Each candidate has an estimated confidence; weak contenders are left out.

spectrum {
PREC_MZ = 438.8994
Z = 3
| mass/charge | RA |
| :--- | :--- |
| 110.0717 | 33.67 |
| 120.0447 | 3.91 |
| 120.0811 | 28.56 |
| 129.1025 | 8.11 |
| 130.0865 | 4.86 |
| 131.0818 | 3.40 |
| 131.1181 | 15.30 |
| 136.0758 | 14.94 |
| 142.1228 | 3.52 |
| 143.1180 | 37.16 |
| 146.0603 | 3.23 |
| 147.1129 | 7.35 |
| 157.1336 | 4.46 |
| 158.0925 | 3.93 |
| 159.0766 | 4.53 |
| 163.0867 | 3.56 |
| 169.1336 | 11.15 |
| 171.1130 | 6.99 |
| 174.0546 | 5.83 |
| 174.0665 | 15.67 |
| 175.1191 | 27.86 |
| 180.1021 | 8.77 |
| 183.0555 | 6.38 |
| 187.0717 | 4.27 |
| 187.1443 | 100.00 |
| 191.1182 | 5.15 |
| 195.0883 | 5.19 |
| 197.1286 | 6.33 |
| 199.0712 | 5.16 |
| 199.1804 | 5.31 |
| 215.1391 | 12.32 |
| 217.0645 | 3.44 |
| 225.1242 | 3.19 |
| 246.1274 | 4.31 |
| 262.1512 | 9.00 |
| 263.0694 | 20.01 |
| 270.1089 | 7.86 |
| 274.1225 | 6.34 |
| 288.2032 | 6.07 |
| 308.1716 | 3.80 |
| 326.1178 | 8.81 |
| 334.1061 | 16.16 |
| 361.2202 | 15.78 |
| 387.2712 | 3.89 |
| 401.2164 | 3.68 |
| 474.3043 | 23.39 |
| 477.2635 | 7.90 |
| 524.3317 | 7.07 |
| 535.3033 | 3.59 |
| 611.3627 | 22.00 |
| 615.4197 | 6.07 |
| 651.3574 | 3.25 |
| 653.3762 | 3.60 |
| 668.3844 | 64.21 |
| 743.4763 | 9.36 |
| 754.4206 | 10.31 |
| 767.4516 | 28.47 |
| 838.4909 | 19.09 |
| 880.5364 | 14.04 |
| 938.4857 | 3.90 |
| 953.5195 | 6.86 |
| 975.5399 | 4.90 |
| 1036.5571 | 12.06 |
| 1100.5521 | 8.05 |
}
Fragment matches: 187.14 (a2+), 668.38 (y6+), 143.12 (int. AV-CO), 110.07 (imm(H)), 767.45 (y7+), 175.12 (y1+), 474.30 (y4+), 611.36 (y5+), 263.07 (int. M[+15.9949]D), 838.49 (y8+), 334.11 (int. M[+15.9949]DA), 361.22 (y3+), 215.14 (b2+), 1036.56 (y10-CH4SO+), 262.15 (y2+), 1100.55 (y10+), 477.26 (y9++), 171.11 (int. AV), 953.52 (y9+), 197.13 (b2-H2O+), 195.09 (int. GH), 159.08 (int. DA-CO), 187.07 (int. DA), 158.09 (y1-NH3+), 308.17 (int. GHL), 651.36 (y6-NH3+)
Rank 1: TLM[+15.9949]DAVGHLVSR
Assignment confidence: 0.99
Elemental formula: C55H95N17O18S; Calculated monoisotopic mass: 1313.6762 Da; Error: +0.2 ppm; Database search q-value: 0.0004; Order not shown by the fragments: T1-L2

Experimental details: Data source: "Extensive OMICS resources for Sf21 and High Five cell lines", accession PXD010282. Organisms in this study: Spodoptera frugiperda and Trichoplusia ni. Conditions of this sample: strain: Sf21; material: cells; extract: tryptic peptides, high pH reversed-phase prefractionated; method: MaxQuant Andromeda peak list, HCD FTMS. enzyme=trypsin. Fragment peaks have been charge-reduced to 1+ wherever their charge could be determined.